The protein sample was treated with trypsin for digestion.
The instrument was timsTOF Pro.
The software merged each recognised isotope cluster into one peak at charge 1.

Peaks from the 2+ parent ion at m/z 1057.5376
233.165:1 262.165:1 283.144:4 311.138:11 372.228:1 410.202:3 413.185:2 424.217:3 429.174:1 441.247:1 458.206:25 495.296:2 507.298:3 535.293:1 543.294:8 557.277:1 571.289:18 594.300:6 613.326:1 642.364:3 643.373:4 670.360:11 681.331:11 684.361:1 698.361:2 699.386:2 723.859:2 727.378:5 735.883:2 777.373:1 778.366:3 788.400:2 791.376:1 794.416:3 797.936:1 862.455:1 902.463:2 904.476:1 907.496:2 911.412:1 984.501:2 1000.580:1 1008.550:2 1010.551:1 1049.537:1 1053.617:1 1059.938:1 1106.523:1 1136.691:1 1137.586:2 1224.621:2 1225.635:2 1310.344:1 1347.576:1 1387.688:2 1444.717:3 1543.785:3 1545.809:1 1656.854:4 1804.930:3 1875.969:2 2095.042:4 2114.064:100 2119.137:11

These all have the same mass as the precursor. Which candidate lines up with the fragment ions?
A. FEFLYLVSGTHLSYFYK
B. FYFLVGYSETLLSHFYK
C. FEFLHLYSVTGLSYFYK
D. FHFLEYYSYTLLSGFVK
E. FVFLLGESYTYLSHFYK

Option B.

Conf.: secure
Matched peaks:
m/z 283.144: a2
m/z 311.138: b2
m/z 458.206: b3
m/z 543.294: a4
m/z 571.289: b4
m/z 594.300: y4
m/z 642.364: a5
m/z 670.360: b5
m/z 681.331: y5
m/z 699.386: a6
m/z 727.378: b6
m/z 794.416: y6
m/z 902.463: y15 2+
m/z 907.496: y7
m/z 1008.550: y8
m/z 1106.523: b9
m/z 1137.586: y9
m/z 1224.621: y10
m/z 1225.635: y10 iso1
m/z 1387.688: y11
m/z 1444.717: y12
m/z 1543.785: y13
m/z 1656.854: y14
m/z 2114.064: parent